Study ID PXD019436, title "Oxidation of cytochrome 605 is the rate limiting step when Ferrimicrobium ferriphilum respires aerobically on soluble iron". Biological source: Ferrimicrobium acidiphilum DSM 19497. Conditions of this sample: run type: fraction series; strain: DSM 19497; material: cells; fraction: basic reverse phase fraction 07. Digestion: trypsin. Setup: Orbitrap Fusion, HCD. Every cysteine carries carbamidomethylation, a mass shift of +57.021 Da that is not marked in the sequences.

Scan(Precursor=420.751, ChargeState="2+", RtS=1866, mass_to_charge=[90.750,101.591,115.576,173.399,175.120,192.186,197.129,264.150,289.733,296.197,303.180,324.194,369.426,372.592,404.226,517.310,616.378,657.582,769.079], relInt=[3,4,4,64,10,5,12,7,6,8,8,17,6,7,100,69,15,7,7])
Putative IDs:
1. [Gln->pyro-Glu]-QLVITQR (prob. 60%)
2. [Gln->pyro-Glu]-QIVLTQR (prob. 40%)
Precursor neutral mass: 839.487 Da
Peak annotations (first sequence): 175.120: y1 | 303.180: y2 | 404.226: y3 | 517.310: y4 | 616.378: y5 | 324.194: b3 | 197.129: a2 | 296.197: a3